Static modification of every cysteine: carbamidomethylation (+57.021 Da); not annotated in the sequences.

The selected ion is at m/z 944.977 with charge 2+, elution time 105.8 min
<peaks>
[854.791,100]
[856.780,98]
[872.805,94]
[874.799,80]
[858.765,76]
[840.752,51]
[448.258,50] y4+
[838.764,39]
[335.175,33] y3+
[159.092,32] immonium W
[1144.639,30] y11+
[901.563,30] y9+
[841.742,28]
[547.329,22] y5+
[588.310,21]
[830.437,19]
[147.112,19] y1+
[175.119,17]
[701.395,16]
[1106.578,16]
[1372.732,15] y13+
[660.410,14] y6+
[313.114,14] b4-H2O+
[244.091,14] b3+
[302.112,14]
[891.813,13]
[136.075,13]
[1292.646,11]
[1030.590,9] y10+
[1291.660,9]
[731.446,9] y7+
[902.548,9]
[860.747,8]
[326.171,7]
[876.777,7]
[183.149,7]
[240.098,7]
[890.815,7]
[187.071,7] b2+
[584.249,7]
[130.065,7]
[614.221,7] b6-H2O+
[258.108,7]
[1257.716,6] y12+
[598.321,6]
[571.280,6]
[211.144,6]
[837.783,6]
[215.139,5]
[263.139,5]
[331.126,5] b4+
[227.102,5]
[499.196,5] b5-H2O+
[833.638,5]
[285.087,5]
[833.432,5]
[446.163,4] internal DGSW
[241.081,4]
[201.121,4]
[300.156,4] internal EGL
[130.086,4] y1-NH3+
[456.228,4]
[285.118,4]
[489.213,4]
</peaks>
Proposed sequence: ADGSWDLNEGLALVLGMK
How sure: firm
PTMs: none | Chemical formula: C83H133N21O27S | Matched intensity: 28% | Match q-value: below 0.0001 | Residues whose order the peaks leave open: A1-D2, G10-L11, G16-M17

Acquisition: The material is from Ovis aries. The protease here was trypsin. The measurements were made on Q Exactive.